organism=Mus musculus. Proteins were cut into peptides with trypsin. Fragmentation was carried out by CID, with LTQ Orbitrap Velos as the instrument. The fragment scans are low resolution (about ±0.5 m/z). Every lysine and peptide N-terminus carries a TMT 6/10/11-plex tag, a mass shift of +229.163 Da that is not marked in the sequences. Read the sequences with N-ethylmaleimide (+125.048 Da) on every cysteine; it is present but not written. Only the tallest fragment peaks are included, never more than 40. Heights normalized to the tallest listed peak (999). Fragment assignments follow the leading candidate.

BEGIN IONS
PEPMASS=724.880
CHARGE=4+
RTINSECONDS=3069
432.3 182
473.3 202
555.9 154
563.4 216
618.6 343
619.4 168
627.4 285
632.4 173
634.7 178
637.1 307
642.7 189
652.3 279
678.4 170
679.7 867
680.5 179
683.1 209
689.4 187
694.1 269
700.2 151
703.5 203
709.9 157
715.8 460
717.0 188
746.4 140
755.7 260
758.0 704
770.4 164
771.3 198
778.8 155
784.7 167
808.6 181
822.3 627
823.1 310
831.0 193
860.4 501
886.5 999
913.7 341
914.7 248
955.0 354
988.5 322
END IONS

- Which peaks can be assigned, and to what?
  432.3: y4
632.4: y6 +SL
860.4: y7 +C
988.5: y8 +Q
563.4: y9++ +H
627.4: y10++ +Q
652.3: y14+++
771.3: y17+++ +EVE
473.3: b2 +QD
758.0: b9++
822.3: b10++ +E
886.5: b11++ +Q
955.0: b12++ +H
637.1: b12+++

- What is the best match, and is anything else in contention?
  QDLEVEVKDEQHQCSLGSLR
Estimated probability: 99%
Other contenders: -